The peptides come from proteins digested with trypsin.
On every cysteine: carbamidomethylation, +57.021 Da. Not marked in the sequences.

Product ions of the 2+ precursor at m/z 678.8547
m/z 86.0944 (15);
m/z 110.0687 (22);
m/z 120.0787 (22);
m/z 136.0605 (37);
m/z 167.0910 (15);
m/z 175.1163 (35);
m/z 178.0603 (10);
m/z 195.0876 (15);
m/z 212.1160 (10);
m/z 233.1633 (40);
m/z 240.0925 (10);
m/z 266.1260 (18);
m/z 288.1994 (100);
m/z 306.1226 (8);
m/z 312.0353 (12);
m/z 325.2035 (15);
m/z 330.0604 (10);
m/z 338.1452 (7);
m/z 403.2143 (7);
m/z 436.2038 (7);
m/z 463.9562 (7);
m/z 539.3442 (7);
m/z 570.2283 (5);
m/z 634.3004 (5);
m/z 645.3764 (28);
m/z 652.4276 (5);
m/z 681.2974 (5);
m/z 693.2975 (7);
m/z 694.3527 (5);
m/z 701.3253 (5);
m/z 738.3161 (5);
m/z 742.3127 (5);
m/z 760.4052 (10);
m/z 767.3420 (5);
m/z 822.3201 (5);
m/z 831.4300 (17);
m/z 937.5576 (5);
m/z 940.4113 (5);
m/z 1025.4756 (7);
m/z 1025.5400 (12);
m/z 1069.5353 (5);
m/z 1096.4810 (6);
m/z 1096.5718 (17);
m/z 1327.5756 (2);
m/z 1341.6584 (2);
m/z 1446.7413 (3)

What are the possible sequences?
FLAGHADELDLR
Estimated probability: 99%

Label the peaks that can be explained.
175.1163 (y1); 288.1994 (y2); 403.2143 (y3); 645.3764 (y5); 760.4052 (y6); 831.4300 (y7); 1025.4756 (y9); 1096.5718 (y10); 1069.5353 (b10); 694.3527 (b7-18); 233.1633 (a2); 167.0910 (internal GH-28); 195.0876 (internal GH); 266.1260 (internal AGH); 86.0944 (Imm-L/I); 110.0687 (Imm-H); 120.0787 (Imm-F)

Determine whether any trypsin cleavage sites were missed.
None present.

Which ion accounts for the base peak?
Ion y2 is the peak at m/z 288.1994: the last 2 residues (LR), charge 1+.